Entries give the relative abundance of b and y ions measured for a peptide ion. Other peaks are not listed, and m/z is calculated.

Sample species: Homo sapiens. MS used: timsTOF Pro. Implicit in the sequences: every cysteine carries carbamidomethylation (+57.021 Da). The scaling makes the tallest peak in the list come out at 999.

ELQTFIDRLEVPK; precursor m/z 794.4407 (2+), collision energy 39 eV
244.166 Th / 999 (y2)
343.234 Th / 370 (y3)
371.193 Th / 229 (b3)
472.240 Th / 406 (b4)
472.277 Th / 276 (y4)
585.361 Th / 166 (y5)
619.309 Th / 151 (b5)
741.462 Th / 463 (y6)
856.489 Th / 448 (y7)
969.573 Th / 213 (y8)
1003.521 Th / 291 (b8)
1116.605 Th / 161 (b9)
1116.641 Th / 161 (y9)
1217.689 Th / 52 (y10)
1245.647 Th / 359 (b10)
1344.716 Th / 281 (b11)
1345.747 Th / 302 (y11)

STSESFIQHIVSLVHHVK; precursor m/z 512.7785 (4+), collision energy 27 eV
189.087 Th / 282 (b2)
246.181 Th / 270 (y2)
310.187 Th / 452 (y5++)
383.240 Th / 999 (y3)
405.162 Th / 523 (b4)
410.245 Th / 752 (y7++)
459.780 Th / 529 (y8++)
516.322 Th / 212 (y9++)
520.299 Th / 823 (y4)
565.777 Th / 517 (b10++)
584.851 Th / 394 (y10++)
615.312 Th / 259 (b11++)
619.367 Th / 435 (y5)
648.880 Th / 323 (y11++)
705.422 Th / 476 (y12++)
732.452 Th / 335 (y6)
752.346 Th / 147 (b7)
778.957 Th / 247 (y13++)
819.484 Th / 594 (y7)
822.473 Th / 335 (y14++)
886.994 Th / 59 (y15++)
918.552 Th / 876 (y8)
1031.636 Th / 123 (y9)
1168.695 Th / 311 (y10)

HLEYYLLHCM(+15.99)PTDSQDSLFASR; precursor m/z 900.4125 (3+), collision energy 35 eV
251.150 Th / 408 (b2)
262.151 Th / 543 (y2)
380.193 Th / 224 (b3)
398.203 Th / 232 (y7++)
480.257 Th / 999 (y4)
535.277 Th / 536 (b8++)
543.256 Th / 655 (b4)
615.292 Th / 360 (b9++)
662.312 Th / 384 (y12++)
680.373 Th / 256 (y6)
688.810 Th / 911 (b10++)
706.320 Th / 296 (b5)
787.860 Th / 360 (b12++)
795.400 Th / 607 (y7)
815.845 Th / 616 (y14++)
884.375 Th / 456 (y15++)
888.890 Th / 464 (b14++)
923.458 Th / 400 (y8)
932.488 Th / 360 (b7)
940.917 Th / 368 (y16++)
997.459 Th / 440 (y17++)
1010.432 Th / 352 (b16++)
1010.490 Th / 80 (y9)
1078.991 Th / 352 (y18++)
1125.517 Th / 216 (y10)
1160.522 Th / 448 (y19++)
1225.044 Th / 304 (y20++)
1226.565 Th / 272 (y11)
1323.618 Th / 320 (y12)